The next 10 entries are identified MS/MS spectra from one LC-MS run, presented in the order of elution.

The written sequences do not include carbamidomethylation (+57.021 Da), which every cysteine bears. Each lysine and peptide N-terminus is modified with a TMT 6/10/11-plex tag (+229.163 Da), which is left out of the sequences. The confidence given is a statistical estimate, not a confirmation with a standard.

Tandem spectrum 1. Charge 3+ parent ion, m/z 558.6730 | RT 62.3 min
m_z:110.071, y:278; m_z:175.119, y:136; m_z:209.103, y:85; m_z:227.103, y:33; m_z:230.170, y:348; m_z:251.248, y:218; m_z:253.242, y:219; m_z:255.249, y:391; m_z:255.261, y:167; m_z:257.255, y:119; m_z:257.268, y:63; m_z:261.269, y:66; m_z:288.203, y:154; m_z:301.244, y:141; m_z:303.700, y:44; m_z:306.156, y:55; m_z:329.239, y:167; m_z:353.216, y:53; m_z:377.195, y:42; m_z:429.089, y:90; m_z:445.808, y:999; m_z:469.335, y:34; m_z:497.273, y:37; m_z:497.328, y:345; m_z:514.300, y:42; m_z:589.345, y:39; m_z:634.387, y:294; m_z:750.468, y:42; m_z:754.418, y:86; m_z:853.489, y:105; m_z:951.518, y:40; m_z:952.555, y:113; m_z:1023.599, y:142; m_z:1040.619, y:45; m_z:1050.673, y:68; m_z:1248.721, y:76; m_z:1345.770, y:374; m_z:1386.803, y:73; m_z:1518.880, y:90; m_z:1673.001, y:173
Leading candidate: VPAHAVVTRPEIR
Confidence: 99%
Protein match: Serotransferrin (A0A3Q2DRA0) | Organism: Cyprinodon variegatus | Precursor neutral mass: 1672.997 Da | Order taken from the database: V6-R9, P10-E11
Peak labels:
* 175.12 = y1
* 288.20 = y2
* 514.30 = y4
* 1040.62 = y9
* 589.35 = y10^2
* 1248.72 = y11
* 1345.77 = y12
* 329.24 = b1
* 497.33 = b3
* 634.39 = b4
* 353.22 = b5^2
* 1386.80 = b11
* 497.27 = y4-NH3
* 754.42 = y6-NH3
* 853.49 = y7-NH3
* 952.56 = y8-NH3
* 1023.60 = y9-NH3
* 301.24 = a1
* 469.34 = a3
* 209.10 = int. AH
* 227.10 = int. PE
* 306.16 = int. PAH
* 377.20 = int. PAHA
* 110.07 = H immonium
* 230.17 = intact tag

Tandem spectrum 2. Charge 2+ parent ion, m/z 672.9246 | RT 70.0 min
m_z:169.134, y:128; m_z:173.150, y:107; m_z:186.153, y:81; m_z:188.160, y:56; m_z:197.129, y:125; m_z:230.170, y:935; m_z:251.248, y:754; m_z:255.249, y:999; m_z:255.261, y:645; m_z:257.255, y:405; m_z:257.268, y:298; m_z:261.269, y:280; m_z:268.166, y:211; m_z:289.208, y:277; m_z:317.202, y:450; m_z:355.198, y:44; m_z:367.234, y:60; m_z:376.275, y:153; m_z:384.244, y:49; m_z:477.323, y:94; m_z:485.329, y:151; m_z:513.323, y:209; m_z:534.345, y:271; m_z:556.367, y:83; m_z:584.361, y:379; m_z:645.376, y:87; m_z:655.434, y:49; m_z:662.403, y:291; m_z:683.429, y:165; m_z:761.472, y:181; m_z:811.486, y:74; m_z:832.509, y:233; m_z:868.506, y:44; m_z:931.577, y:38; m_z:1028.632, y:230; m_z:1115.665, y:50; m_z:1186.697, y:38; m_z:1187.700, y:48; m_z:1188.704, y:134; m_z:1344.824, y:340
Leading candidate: SPLRQASK
Confidence: 98%
Protein match: DNA polymerase zeta catalytic subunit (A0A3Q2DKD5) | Organism: Cyprinodon variegatus | Precursor neutral mass: 1343.835 Da | Order taken from the database: L3-R4, A6-S7
Peak labels:
* 376.28 = y1
* 534.35 = y3
* 662.40 = y4
* 931.58 = y6
* 1028.63 = y7
* 317.20 = b1
* 683.43 = b4
* 811.49 = b5
* 645.38 = y4-NH3
* 289.21 = a1
* 1344.82 = p
* 230.17 = intact tag
Likely also present: SPVAVQGTK, charge 2, m/z 672.92; its peaks: y2 477.32, b3 513.32, b4 584.36, y5 761.47, y6 832.51, b7 868.51

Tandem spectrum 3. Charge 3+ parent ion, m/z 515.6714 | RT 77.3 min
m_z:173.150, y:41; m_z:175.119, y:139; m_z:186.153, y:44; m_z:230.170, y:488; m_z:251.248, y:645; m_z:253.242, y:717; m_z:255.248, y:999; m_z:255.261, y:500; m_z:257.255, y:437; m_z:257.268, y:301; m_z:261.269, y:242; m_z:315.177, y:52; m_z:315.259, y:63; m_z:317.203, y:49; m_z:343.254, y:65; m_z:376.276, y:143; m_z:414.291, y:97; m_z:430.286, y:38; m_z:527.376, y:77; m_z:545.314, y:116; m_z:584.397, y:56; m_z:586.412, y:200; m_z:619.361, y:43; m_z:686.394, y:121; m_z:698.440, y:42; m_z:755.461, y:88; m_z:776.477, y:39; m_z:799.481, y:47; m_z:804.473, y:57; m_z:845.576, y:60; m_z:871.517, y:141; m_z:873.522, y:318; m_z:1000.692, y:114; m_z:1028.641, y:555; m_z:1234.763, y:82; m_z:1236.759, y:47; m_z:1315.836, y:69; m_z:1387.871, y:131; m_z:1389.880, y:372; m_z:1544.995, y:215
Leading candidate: SLDGKPIK
Confidence: 90%
Protein match: RNA binding motif protein X-linked (A0A3Q2FP51) | Organism: Cyprinodon variegatus | Precursor neutral mass: 1543.992 Da | Order taken from the database: G4-K5, P6-I7
Peak labels:
* 376.28 = y1
* 586.41 = y3
* 1000.69 = y5
* 317.20 = b1
* 430.29 = b2
* 545.31 = b3
* 1545.00 = p
* 230.17 = intact tag

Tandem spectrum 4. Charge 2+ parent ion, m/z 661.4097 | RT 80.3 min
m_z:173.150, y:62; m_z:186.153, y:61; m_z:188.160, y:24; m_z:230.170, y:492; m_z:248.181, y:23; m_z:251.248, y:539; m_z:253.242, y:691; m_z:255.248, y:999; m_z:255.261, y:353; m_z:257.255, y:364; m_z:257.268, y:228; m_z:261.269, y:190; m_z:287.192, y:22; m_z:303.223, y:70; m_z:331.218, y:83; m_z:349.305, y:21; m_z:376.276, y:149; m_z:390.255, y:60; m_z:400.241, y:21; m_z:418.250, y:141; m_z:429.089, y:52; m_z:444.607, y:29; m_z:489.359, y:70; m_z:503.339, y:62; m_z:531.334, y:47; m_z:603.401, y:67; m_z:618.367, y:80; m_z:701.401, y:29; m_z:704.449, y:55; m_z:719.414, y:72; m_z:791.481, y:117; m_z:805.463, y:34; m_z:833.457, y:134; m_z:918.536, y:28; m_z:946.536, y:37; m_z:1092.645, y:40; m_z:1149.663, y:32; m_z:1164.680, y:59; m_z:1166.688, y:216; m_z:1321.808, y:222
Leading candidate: TSISTNIK
Confidence: 99%
Protein match: 5-oxoprolinase, ATP-hydrolysing (A0A3Q2DXQ3) | Organism: Cyprinodon variegatus | Precursor neutral mass: 1320.805 Da | Order taken from the database: none
Peak labels:
* 376.28 = y1
* 489.36 = y2
* 603.40 = y3
* 704.45 = y4
* 791.48 = y5
* 331.22 = b1
* 418.25 = b2
* 531.33 = b3
* 618.37 = b4
* 719.41 = b5
* 833.46 = b6
* 946.54 = b7
* 400.24 = b2-H2O
* 701.40 = b5-H2O
* 303.22 = a1
* 390.26 = a2
* 503.34 = a3
* 805.46 = a6
* 1321.81 = p
* 230.17 = intact tag

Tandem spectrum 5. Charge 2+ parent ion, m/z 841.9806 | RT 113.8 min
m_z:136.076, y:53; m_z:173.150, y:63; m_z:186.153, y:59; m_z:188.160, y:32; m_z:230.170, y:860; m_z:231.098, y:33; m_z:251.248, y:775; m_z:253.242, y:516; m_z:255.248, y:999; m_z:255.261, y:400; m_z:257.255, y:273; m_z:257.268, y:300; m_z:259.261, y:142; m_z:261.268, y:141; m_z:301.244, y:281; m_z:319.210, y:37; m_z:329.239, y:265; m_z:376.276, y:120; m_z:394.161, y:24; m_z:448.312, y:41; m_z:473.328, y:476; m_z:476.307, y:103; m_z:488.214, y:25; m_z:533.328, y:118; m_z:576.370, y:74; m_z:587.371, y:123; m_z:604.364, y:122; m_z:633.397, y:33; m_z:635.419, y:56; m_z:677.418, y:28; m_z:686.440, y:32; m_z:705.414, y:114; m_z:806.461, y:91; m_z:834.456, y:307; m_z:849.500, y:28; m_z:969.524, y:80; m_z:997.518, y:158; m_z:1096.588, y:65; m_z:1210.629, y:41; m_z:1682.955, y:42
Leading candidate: VFGATEYVNPK
Confidence: 99%
Precursor neutral mass: 1681.947 Da | Order taken from the database: none
Peak labels:
* 376.28 = y1
* 473.33 = y2
* 587.37 = y3
* 686.44 = y4
* 849.50 = y5
* 329.24 = b1
* 476.31 = b2
* 533.33 = b3
* 604.36 = b4
* 705.41 = b5
* 834.46 = b6
* 997.52 = b7
* 1096.59 = b8
* 1210.63 = b9
* 301.24 = a1
* 448.31 = a2
* 576.37 = a4
* 677.42 = a5
* 806.46 = a6
* 969.52 = a7
* 1682.96 = p
* 394.16 = int. TEY
* 136.08 = Y immonium
* 230.17 = intact tag

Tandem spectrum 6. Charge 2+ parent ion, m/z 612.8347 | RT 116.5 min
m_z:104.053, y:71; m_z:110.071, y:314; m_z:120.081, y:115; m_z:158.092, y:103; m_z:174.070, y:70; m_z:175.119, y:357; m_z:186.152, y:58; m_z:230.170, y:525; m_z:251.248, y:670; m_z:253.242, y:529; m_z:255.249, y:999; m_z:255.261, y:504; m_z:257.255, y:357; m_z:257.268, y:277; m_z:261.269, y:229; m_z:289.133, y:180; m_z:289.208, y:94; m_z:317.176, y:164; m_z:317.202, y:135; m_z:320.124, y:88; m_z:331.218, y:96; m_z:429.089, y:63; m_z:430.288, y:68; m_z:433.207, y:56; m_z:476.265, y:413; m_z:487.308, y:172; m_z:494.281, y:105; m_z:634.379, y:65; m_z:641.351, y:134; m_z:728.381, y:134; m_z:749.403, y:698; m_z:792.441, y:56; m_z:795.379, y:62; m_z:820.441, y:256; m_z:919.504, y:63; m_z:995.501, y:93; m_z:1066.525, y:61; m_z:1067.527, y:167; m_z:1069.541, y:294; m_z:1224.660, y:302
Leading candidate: SLGFDAVMR
Confidence: 99%
Precursor neutral mass: 1223.655 Da | Order taken from the database: none
Peak labels:
* 175.12 = y1
* 476.27 = y4
* 795.38 = y7
* 317.20 = b1
* 430.29 = b2
* 487.31 = b3
* 634.38 = b4
* 749.40 = b5
* 820.44 = b6
* 919.50 = b7
* 158.09 = y1-NH3
* 289.13 = y2-NH3
* 289.21 = a1
* 792.44 = a6
* 1224.66 = p
* 320.12 = int. GFD
* 433.21 = int. LGFD
* 104.05 = M immonium
* 120.08 = F immonium
* 230.17 = intact tag

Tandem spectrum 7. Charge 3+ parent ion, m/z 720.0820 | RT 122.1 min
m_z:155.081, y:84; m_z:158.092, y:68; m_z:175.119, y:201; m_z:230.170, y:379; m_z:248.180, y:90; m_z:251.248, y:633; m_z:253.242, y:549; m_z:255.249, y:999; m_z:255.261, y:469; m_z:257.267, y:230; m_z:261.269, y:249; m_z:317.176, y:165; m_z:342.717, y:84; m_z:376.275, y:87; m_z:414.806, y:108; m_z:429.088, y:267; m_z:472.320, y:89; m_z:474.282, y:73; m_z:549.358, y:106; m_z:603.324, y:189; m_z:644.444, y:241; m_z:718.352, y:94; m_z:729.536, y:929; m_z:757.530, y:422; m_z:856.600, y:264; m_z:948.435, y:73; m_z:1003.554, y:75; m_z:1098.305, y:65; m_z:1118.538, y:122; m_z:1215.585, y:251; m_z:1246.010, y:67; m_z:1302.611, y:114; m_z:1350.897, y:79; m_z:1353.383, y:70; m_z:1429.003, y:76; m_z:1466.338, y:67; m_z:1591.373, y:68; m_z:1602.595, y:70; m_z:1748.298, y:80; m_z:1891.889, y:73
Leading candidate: KGIVSPGLTEDELWR
Confidence: 99%
Protein match: Sidoreflexin (A0A3Q2D955) | Organism: Cyprinodon variegatus | Precursor neutral mass: 2157.224 Da | Order taken from the database: K1-G2, T9-E10, L13-W14
Peak labels:
* 175.12 = y1
* 474.28 = y3
* 603.32 = y4
* 718.35 = y5
* 948.44 = y7
* 1118.54 = y9
* 1215.59 = y10
* 1302.61 = y11
* 644.44 = b2
* 757.53 = b3
* 856.60 = b4
* 472.32 = b5^2
* 549.36 = b7^2
* 158.09 = y1-NH3
* 729.54 = a3
* 230.17 = intact tag

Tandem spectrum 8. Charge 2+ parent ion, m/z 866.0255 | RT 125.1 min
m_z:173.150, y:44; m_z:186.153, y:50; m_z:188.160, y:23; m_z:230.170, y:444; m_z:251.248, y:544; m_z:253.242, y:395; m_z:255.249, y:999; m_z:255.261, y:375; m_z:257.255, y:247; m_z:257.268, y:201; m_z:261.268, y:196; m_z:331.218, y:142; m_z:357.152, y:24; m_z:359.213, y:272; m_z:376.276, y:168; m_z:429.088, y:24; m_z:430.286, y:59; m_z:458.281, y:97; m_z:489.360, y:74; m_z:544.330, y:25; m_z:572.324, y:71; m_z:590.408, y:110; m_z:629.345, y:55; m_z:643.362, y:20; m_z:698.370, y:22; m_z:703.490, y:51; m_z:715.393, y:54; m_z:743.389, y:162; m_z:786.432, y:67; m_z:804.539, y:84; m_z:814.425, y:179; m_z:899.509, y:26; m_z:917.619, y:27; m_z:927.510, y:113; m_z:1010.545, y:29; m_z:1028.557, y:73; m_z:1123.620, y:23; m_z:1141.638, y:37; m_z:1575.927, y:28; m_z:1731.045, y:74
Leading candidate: EVNGNALTLTLK
Confidence: 99%
Protein match: Cellular retinoic acid-binding protein 1 (A0A3Q2CK43) | Organism: Cyprinodon variegatus | Precursor neutral mass: 1730.036 Da | Order taken from the database: none
Peak labels:
* 376.28 = y1
* 489.36 = y2
* 590.41 = y3
* 703.49 = y4
* 804.54 = y5
* 917.62 = y6
* 359.21 = b1
* 458.28 = b2
* 572.32 = b3
* 629.35 = b4
* 743.39 = b5
* 814.43 = b6
* 927.51 = b7
* 1028.56 = b8
* 1141.64 = b9
* 1010.55 = b8-H2O
* 331.22 = a1
* 430.29 = a2
* 544.33 = a3
* 715.39 = a5
* 786.43 = a6
* 899.51 = a7
* 1731.05 = p
* 357.15 = int. NGNA
* 230.17 = intact tag

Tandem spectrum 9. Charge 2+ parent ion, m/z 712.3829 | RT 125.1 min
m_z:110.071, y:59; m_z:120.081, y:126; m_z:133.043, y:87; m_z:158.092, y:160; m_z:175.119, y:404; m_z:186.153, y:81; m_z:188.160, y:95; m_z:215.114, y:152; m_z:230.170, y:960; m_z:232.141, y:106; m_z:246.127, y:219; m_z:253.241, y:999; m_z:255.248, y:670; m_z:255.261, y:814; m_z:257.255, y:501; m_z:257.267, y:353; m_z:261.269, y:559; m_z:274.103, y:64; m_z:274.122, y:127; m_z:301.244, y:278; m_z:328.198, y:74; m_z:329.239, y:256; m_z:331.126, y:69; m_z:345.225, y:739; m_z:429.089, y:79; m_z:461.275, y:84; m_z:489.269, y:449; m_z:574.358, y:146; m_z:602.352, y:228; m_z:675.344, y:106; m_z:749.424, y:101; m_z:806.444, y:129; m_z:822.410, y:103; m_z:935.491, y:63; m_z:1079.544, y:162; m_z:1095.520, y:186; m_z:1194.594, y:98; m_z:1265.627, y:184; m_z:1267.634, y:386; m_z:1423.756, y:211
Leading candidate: VCIFGTGDLGR
Confidence: 99%
Protein match: STEAP family member 4 (A0A3Q2FQP2) | Organism: Cyprinodon variegatus | Precursor neutral mass: 1422.751 Da | Order taken from the database: T6-D8
Peak labels:
* 175.12 = y1
* 232.14 = y2
* 345.23 = y3
* 675.34 = y7
* 822.41 = y8
* 935.49 = y9
* 1095.52 = y10
* 329.24 = b1
* 489.27 = b2
* 602.35 = b3
* 749.42 = b4
* 806.44 = b5
* 1079.54 = b8
* 158.09 = y1-NH3
* 215.11 = y2-NH3
* 328.20 = y3-NH3
* 301.24 = a1
* 461.28 = a2
* 574.36 = a3
* 1423.76 = p
* 274.10 = int. TGD
* 331.13 = int. GTGD
* 120.08 = F immonium
* 133.04 = C(cam) immonium
* 230.17 = intact tag

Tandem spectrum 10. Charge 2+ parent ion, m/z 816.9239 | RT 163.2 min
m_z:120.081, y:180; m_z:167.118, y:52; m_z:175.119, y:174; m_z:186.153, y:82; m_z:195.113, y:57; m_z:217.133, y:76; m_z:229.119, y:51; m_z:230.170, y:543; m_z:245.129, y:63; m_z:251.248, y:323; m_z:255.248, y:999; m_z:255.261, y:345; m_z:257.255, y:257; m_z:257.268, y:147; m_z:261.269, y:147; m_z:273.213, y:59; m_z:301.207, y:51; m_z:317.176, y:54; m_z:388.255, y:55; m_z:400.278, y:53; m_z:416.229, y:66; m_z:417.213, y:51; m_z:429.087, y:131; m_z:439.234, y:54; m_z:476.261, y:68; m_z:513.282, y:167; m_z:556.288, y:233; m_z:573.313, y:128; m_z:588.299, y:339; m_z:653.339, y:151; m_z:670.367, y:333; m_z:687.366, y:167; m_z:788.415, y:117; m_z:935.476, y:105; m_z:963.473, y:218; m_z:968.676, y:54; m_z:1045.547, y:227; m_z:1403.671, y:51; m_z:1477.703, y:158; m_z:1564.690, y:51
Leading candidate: WGDVEFPPPFGR
Confidence: 99%
Precursor neutral mass: 1631.833 Da | Order taken from the database: W1-D3, E5-F6, P9-G11
Peak labels:
* 175.12 = y1
* 476.26 = y4
* 573.31 = y5
* 670.37 = y6
* 1045.55 = y9
* 588.30 = b3
* 687.37 = b4
* 963.47 = b6
* 556.29 = y5-NH3
* 653.34 = y6-NH3
* 388.26 = a1
* 935.48 = a6
* 439.23 = int. FPPP
* 120.08 = F immonium
* 230.17 = intact tag

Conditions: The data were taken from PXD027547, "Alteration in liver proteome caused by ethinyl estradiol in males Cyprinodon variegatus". Sample organism: Cyprinodon variegatus. Sample conditions: run type: fraction series; material: liver; sex: male; TMT mix: 5 ethinyl estradiol 100 ng/L pools and 5 solvent control (DMSO) pools; time: 7 days exposure. Proteolysis: trypsin. Source instrument: LTQ Orbitrap Elite.